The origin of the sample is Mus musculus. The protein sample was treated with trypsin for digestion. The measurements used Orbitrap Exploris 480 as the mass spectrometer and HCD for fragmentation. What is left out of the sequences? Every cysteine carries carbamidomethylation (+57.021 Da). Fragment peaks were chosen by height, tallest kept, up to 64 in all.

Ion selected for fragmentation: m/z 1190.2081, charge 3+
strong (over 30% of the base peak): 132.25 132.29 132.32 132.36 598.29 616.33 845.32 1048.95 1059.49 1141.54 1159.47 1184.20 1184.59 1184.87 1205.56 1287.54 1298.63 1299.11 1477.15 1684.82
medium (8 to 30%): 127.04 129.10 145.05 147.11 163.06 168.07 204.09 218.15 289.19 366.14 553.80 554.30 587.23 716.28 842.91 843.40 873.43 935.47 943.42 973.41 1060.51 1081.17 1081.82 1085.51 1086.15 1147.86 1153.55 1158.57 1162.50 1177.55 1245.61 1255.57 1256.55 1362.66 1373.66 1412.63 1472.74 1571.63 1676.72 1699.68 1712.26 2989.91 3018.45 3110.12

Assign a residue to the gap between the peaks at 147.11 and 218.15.
Spacing 71.04 -> alanine (A), residue mass 71.04.

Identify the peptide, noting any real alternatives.
AGAEEEEEKGEGAPGEEGKPDVQSVGEQEPTEAAK (very high)

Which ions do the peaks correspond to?
1141.54 is y22++, 1287.54 is b13, 1684.82 is y16, 598.29 is int(PGEEGK), 1059.49 is y10, 616.33 is y6, 1205.56 is y24++, 1184.20 is precursor-H2O+++, 1159.47 is b11, 1477.15 is b29++, 1048.95 is b21++, 845.32 is b8, 935.47 is y18++, 1245.61 is y12, 129.10 is y1-H2O, 973.41 is b9, 147.11 is y1, 1162.50 is b23++, 716.28 is b7, 289.19 is y3, 873.43 is y8, 842.91 is y16++, 1676.72 is y32-NH3++, 1373.66 is y13, 1412.63 is b28++, 587.23 is b6, 1362.66 is y27++, 1472.74 is y14, 1712.26 is y33-NH3++, 1255.57 is b25++, 218.15 is y2, 1158.57 is y11, 1699.68 is b17

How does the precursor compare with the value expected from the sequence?
Compared with the calculated m/z (1190.2064), the error amounts to +1.5 ppm.

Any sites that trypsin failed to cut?
Count: 1. Location: after K9.

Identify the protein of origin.
Zinc finger CCCH domain-containing protein 18 (Zc3h18, Q0P678), residues 146 to 180.

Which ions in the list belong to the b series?
b6, b7, b8, b9, b11, b13, b17, b21, b23, b25, b28 and b29.